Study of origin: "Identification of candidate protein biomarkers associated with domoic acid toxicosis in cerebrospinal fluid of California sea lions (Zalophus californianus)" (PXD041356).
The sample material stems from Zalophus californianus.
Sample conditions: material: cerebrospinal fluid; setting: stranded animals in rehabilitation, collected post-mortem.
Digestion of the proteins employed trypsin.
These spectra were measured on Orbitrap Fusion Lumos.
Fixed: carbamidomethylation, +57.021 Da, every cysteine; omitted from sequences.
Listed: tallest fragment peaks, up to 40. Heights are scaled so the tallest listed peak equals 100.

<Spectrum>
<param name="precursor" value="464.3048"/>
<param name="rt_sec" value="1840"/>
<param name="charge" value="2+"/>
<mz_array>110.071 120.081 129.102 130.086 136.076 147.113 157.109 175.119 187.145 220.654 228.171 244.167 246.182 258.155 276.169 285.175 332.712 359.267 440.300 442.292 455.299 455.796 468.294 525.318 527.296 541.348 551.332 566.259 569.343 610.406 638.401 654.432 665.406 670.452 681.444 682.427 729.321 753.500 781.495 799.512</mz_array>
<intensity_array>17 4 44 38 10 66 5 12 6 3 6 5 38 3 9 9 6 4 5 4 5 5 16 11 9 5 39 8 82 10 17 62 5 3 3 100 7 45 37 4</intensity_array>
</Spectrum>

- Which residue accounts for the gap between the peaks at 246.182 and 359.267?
  The gap equals 113.085 and corresponds to leucine or isoleucine (L/I), which has a residue mass of 113.084.

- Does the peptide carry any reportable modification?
  No modifications to list.

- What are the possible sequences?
    RTPITIVK (0.99)

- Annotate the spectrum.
  129.102,y1-H2O
130.086,y1-NH3
147.113,y1
228.171,y2-H2O
246.182,y2
258.155,b2
276.169,b5-H2O^2
285.175,b5^2
332.712,b6-H2O^2
359.267,y3
440.300,a4
455.299,prec-H2O^2
455.796,prec-NH3^2
468.294,b4
541.348,a5
551.332,b5-H2O
569.343,b5
654.432,a6
665.406,b6-NH3
670.452,y6
682.427,b6
753.500,a7
781.495,b7

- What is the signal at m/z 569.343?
  Ion b5 is the peak at m/z 569.343: the first 5 residues (RTPIT), charge 1+.

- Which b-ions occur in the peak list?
  b2, b4, b5, b6 and b7.

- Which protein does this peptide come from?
  Gelsolin (GSN, A0A6P9FCQ6), residues 736 to 743.